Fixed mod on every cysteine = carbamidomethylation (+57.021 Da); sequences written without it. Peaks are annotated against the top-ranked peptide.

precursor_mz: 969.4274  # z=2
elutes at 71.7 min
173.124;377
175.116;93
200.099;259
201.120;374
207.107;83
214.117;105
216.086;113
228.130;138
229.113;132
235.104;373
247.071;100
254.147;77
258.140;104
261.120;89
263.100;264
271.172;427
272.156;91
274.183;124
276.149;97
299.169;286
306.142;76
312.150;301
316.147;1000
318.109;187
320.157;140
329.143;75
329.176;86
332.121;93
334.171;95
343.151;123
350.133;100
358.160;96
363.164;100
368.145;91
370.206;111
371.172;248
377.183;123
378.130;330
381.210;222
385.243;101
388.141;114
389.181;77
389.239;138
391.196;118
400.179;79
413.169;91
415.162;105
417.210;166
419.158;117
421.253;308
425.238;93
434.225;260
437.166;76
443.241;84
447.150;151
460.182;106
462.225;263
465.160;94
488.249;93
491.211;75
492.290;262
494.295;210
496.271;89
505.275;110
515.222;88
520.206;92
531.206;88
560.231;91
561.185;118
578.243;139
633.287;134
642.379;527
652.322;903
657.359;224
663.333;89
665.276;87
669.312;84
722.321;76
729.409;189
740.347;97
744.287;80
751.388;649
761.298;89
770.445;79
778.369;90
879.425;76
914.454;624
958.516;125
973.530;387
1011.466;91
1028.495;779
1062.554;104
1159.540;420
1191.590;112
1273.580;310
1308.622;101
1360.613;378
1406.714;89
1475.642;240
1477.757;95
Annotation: 175.12 = y1; 201.12 = b2; 274.18 = y2; 316.15 = b3; 332.12 = int. FDS-H2O; 350.13 = int. FDS; 377.18 = int. NYV; 378.13 = int. DFD; 421.25 = y3; 465.16 = int. DFDS; 491.21 = int. LDFD; 492.29 = y4; 560.23 = b5-H2O; 578.24 = b5; 652.32 = y5; 665.28 = b6; 751.39 = y6; 761.30 = b7-H2O; 914.45 = y7; 1011.47 = y8-NH3; 1028.50 = y8; 1159.54 = y9; 1273.58 = y10; 1360.61 = y11; 1475.64 = y12
Candidates: {"SLDFDSNMNYVCAFVR": "confident"}
Chemical formula: C84H124N22O27S2 | Monoisotopic mass: 1936.8448 Da | Intensity explained: 42% | Cleavages seen: 14 of 15 | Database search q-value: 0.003 | Organism: Pseudomonas phage | Precursor neutral mass: 1936.840 Da | Specificity: one end was not made by the enzyme

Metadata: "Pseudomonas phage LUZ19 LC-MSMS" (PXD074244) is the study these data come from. The sample was obtained from Pseudomonas phage LUZ19. Peptides were generated by digestion with trypsin. Acquisition instrument: impact II.